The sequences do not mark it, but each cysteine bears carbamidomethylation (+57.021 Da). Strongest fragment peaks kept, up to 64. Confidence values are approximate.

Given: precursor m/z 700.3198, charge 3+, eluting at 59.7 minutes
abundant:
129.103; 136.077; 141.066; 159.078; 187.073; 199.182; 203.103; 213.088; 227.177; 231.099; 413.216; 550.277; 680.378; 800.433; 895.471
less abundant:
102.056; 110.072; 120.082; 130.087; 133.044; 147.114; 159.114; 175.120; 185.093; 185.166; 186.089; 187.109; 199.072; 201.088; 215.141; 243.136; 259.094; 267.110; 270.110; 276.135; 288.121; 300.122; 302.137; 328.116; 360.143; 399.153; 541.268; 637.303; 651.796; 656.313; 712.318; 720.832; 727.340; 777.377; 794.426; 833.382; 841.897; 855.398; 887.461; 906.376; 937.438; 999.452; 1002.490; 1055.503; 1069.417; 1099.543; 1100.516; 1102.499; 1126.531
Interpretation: GETEELQ(+0.98)ANACTNPAVHEK
Chance of being right: 0.95
Next best: GETEELQAN(+0.98)ACTNPAVHEK [0.05]
Localization is not certain.
Modifications: deamidation on Q7; Error: +4.9 ppm; Intensity explained: 43%; Backbone bonds with an ion: 13 of 18; From protein: Ubiquinone biosynthesis O-methyltransferase, mitochondrial (COQ3, Q9NZJ6); Precursor neutral mass: 2097.938 Da
Fragment ions for the first candidate: immonium E 102.056 | immonium H 110.072 | y1-H2O 129.103 | y1-NH3 130.087 | immonium C(cam) 133.044 | y1 147.114 | a2 159.078 | b2 187.073 | b3-H2O 270.110 | b3 288.121 | int(ETE) 360.143 | b4-H2O 399.153 | y3 413.216 | y12++ 656.313 | y6 680.378 | y13-NH3++ 712.318 | y13++ 720.832 | y14++ 777.377 | y7 794.426 | y15-NH3++ 833.382 | y15++ 841.897 | y8 895.471 | y9 1055.503 | y10 1126.531

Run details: Sample organism: Homo sapiens. The peptides result from digestion with trypsin. Fragmentation technique: HCD.